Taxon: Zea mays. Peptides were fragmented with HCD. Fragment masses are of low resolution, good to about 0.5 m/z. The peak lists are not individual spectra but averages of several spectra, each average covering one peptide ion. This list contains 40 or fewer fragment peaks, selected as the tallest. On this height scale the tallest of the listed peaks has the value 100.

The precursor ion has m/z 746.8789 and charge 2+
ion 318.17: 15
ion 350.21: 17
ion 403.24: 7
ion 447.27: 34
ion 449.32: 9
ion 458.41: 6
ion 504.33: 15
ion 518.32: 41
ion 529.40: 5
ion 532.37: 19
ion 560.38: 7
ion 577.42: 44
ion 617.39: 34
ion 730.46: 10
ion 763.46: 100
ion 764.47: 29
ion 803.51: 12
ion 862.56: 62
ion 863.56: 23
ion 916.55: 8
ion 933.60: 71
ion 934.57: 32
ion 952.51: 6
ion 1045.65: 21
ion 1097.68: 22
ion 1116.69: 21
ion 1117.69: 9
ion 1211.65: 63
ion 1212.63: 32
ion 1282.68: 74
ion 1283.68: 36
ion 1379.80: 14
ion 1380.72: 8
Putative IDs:
* LPADYAVWMGEIK [confident]
Modified residues: none; Elemental formula: C70H105N15O19S; Monoisotopic mass: 1491.7432 Da; Explained intensity: 70%; Residues the ladder does not order: D4-Y5, M9-K13
Annotation:
577.42 → y5
763.46 → y6
862.56 → y7
933.60 → y8
1211.65 → y10
1282.68 → y11
1379.80 → y12
730.46 → b7
916.55 → b8
458.41 → y8-18^2
532.37 → a5
764.47 → y6 iso1
863.56 → y7 iso1
934.57 → y8 iso1
1212.63 → y10 iso1
1283.68 → y11 iso1
1380.72 → y12 iso1